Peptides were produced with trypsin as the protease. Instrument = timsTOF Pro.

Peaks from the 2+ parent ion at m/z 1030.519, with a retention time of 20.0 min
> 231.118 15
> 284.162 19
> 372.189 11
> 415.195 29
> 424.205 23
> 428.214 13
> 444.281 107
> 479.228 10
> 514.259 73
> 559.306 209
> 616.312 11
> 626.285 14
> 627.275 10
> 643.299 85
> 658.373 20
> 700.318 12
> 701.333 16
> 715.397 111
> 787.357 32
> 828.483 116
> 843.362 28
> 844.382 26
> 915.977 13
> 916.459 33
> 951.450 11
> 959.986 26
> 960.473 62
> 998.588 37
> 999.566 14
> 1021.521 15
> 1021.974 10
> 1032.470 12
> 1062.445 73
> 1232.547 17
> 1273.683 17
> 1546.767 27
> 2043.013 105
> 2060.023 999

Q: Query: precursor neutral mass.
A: The value is 2059.023 Da, the product of (m/z − 1.00728) and 2.

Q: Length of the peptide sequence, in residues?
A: Its length is 21 residues.

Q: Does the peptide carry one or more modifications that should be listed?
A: Yes, it bears dioxidation on W11.

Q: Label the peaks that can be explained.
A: 444.281 (y4), 559.306 (y5 +D), 658.373 (y6 +V), 715.397 (y7 +G), 828.483 (y8 +L), 998.588 (y10 +GI), 1273.683 (y12 +GW[Dioxidation]), 1546.767 (y15 +EGS), 915.977 (y18++ +QGV), 415.195 (b5), 514.259 (b6 +V), 643.299 (b7 +E), 700.318 (b8 +G), 787.357 (b9 +S), 844.382 (b10 +G), 1062.445 (b11 +W[Dioxidation]), 1232.547 (b13 +GI), 626.285 (b7-NH3), 1021.521 (parent-H2O++), 2060.023 (parent), 372.189 (int SQGV)

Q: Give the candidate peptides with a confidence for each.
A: AASQGVEGSGW[Dioxidation]GILGVDPISK
Reliability: probable